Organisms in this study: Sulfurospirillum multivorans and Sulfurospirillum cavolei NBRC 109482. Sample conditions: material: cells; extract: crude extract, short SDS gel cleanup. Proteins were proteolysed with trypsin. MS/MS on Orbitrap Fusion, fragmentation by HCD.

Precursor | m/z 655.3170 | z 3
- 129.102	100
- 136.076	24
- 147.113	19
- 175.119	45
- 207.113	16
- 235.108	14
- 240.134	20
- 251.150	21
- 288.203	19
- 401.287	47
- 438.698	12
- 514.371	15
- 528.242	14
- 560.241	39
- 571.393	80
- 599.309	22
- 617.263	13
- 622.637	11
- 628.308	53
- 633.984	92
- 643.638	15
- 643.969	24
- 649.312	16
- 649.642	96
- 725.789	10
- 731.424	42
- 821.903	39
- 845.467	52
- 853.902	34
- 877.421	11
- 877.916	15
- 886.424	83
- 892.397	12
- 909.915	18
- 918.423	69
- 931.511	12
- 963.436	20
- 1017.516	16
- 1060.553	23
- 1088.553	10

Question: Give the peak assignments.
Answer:
ion	m/z
y1+ +R	175.119
y2+ +L	288.203
y3+ +L	401.287
y4+ +I	514.371
y5+ +G	571.393
y6+ +C[Carbamidomethyl]	731.424
y7+ +N	845.467
y9+ +GD	1017.516
y10+ +A	1088.553
y15++	853.902
y16++ +E	918.423
b7++	438.698
b10++ +AGD	560.241
b11++ +N	617.263
b13++ +C[Carbamidomethyl]G	725.789
y15-CH4SO++	821.903
y16-CH4SO++	886.424
y16-NH3++	909.915
b2-H2O+	240.134
precursor-CH4SO+++	633.984
precursor-H2O+++	649.312
precursor-NH3+++	649.642

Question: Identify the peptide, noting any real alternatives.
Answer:
#1 KEM[Oxidation]ERGEAGDNC[Carbamidomethyl]GILLR, high

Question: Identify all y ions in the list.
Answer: y1, y2, y3, y4, y5, y6, y7, y9, y10, y15 and y16.

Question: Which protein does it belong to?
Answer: Elongation factor Tu (tuf, A0AA86DX87, Sulfurospirillum multivorans), residues 269 to 285.